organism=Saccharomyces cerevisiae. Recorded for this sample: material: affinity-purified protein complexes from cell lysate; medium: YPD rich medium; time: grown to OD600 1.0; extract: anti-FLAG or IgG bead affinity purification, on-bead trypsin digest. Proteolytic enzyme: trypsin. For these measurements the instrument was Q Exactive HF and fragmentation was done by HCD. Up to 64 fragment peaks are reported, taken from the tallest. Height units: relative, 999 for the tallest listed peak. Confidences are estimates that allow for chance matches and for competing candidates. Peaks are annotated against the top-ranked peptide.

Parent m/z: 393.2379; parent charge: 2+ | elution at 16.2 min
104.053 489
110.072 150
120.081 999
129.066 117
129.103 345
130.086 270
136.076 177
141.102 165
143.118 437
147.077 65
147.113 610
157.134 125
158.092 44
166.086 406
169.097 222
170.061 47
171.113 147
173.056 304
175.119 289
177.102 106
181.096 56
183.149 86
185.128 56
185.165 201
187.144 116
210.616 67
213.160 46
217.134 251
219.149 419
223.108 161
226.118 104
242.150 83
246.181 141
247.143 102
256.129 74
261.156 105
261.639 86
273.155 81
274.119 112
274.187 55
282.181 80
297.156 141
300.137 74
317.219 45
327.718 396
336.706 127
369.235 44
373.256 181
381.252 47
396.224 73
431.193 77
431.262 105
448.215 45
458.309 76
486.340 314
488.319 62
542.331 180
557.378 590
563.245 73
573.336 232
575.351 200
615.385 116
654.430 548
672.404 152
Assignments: 557.38 y5, 654.43 y6, 104.05 immonium M, 327.72 y6^2, 486.34 y4, 175.12 y1, 373.26 y3, 282.18 PAI internal, 300.14 b3, 274.19 y2, 381.25 PAIV internal, 158.09 y1-NH3
Candidate: MPAIVVR, probability 99%
PTMs: none
Elemental formula: C35H64N10O8S
Theoretical neutral mass: 784.4629 Da
Precursor error: -2.1 ppm
Intensity explained: 26%
Bond coverage: 6 of 6
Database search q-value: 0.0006
Source protein: Large ribosomal subunit protein uL14A (RPL23A, P0CX41)
Protein's organism: Saccharomyces cerevisiae
Measured neutral mass: 784.461 Da